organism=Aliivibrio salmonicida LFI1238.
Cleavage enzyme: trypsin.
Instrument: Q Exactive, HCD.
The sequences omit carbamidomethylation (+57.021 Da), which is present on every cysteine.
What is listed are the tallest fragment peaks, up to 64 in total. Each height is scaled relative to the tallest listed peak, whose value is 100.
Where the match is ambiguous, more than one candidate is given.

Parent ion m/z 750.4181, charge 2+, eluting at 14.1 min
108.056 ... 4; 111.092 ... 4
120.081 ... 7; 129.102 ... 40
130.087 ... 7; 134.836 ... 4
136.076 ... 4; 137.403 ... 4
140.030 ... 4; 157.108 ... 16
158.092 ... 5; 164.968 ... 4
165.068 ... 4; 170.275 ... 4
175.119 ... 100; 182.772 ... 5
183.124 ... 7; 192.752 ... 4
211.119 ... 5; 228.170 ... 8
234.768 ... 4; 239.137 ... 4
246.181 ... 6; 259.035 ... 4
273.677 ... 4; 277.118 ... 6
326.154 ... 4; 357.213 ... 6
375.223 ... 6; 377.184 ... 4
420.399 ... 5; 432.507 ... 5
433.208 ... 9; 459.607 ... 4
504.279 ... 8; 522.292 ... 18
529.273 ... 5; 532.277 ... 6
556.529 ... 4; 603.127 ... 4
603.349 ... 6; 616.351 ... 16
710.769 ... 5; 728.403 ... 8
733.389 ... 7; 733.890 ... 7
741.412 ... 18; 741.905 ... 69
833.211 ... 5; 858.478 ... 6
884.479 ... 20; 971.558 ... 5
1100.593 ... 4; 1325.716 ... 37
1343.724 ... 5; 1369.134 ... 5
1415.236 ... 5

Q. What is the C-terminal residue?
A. Arginine, i.e. R.

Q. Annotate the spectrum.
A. 175.119 y1, 741.905 precursor-NH3++, 1325.716 b12, 884.479 b8, 741.412 precursor-H2O++, 616.351 y5, 157.108 y1-H2O, 858.478 y7, 158.092 y1-NH3, 971.558 y8, 1343.724 y12, 211.119 b2-NH3, 529.273 b5, 1100.593 y9

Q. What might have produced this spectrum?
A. RAATEIIEQANKR
Match confidence: confident

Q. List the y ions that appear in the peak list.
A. y1, y5, y7, y8, y9 and y12.